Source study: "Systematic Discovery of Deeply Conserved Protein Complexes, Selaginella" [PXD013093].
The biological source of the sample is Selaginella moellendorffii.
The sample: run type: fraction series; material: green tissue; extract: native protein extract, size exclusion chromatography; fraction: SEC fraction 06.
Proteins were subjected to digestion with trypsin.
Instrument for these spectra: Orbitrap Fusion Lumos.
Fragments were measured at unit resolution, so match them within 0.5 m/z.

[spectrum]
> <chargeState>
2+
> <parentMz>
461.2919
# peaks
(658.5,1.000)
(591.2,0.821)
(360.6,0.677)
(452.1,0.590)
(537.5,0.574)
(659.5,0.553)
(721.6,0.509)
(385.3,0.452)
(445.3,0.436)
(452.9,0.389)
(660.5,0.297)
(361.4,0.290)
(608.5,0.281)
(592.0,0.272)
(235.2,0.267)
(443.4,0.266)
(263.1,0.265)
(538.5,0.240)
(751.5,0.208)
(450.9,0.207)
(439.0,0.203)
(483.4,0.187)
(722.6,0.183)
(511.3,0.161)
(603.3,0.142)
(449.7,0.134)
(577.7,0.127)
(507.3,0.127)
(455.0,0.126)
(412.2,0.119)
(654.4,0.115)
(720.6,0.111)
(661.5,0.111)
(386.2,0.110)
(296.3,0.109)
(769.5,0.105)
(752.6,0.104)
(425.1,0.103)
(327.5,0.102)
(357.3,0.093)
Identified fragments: 537.5 (y5), 608.5 (y6), 721.6 (y7), 385.3 (b4), 296.3 (b3-H2O), 658.5 (b7-H2O), 452.1 (p-H2O++), 386.2 (b4 iso1), 538.5 (y5 iso1), 659.5 (b7-H2O iso1), 722.6 (y7 iso1)
Suggested sequence: VTLAPPPVK
Certainty: 99%
Mods: none; Precursor mass error: -0.3 ppm; Explained intensity: 41%; Bond coverage: 3 of 8; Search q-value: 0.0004